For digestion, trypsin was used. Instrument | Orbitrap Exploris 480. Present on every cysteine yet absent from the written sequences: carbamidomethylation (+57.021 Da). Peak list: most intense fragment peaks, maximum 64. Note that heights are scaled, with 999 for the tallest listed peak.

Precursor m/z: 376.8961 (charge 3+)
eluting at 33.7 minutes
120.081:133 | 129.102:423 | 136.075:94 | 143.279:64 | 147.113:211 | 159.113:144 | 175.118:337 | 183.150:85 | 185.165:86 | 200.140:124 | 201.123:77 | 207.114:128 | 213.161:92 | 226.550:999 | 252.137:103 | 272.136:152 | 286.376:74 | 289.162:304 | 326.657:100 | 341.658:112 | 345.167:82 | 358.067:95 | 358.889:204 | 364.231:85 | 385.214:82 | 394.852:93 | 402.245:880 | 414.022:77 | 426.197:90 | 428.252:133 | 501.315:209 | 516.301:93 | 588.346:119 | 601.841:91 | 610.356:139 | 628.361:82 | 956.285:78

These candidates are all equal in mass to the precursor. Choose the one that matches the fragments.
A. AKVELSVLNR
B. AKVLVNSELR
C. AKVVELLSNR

(A)

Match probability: 0.99
Peaks accounted for:
y1 +R	175.118
y2 +N	289.162
y3 +L	402.245
y4 +V	501.315
y5 +S	588.346
b2 +AK	200.140
b4 +VE	428.252
b6 +LS	628.361
y2-17	272.136
y3-17	385.214
b6-18	610.356